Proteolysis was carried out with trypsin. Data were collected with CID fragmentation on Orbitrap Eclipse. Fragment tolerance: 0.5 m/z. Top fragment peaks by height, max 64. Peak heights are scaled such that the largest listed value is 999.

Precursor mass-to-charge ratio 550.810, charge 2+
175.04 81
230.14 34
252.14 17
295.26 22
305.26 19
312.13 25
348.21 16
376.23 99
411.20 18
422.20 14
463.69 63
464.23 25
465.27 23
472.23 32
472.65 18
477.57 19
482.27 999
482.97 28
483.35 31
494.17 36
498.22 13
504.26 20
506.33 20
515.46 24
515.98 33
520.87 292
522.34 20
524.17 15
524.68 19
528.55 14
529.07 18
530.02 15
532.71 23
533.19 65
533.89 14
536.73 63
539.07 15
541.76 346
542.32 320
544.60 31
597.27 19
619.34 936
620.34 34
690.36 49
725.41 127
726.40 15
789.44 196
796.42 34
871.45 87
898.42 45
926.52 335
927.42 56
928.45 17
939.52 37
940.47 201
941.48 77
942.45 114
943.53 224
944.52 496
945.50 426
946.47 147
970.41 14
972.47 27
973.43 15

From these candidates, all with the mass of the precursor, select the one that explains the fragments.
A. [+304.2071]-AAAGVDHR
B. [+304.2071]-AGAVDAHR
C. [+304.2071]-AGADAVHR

Final answer: C, [+304.2071]-AGADAVHR. Matched b and y ions per candidate: 7 for A, 10 for B and 13 for C.

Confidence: firm, 99%
Annotated peaks:
| m/z | ion |
|---|---|
| 175.04 | y1 |
| 312.13 | y2 |
| 376.23 | b1 |
| 411.20 | y3 |
| 482.27 | y4 |
| 541.76 | precursor-H2O++ |
| 619.34 | b4 |
| 620.34 | b4 iso1 |
| 690.36 | b5 |
| 725.41 | y7 |
| 726.40 | y7 iso1 |
| 789.44 | b6 |
| 926.52 | b7 |
| 927.42 | b7 iso1 |